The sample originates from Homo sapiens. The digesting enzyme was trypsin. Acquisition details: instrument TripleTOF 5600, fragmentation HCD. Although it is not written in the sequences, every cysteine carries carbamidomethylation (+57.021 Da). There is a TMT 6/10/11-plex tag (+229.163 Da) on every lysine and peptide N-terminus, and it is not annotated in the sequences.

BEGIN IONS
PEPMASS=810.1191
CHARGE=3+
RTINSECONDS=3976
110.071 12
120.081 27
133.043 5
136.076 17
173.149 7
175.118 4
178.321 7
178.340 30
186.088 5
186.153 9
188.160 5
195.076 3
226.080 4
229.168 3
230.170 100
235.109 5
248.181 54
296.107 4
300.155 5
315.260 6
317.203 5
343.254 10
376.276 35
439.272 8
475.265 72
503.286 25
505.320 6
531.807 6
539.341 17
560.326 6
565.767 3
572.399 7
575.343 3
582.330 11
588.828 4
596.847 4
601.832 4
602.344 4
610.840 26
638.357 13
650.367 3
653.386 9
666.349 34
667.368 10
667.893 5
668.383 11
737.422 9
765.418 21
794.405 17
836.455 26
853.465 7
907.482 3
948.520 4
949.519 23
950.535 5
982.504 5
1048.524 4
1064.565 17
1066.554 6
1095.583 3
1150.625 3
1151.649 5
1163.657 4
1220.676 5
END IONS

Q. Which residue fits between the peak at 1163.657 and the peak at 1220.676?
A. The gap is 57.019, which matches glycine (G), residue mass 57.021.

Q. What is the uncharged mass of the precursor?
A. M = (m/z − 1.00728) × 3 = 2427.335 Da.

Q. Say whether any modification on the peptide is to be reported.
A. None.

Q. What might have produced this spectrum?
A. SKCDITGLLEGQEYK (prob. 99%)

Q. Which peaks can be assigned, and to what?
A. 230.170 -> whole tag, 475.265 -> b4++, 376.276 -> y1, 610.840 -> b7++, 949.519 -> b4, 539.341 -> y2, 136.076 -> Y immonium, 582.330 -> b6++, 668.383 -> y3, 853.465 -> y5, 531.807 -> b5++, 982.504 -> y6, 133.043 -> C(cam) immonium, 300.155 -> int. LEG, 317.203 -> b1, 1220.676 -> b7, 601.832 -> b7-H2O++, 1163.657 -> b6, 1095.583 -> y7, 650.367 -> y3-H2O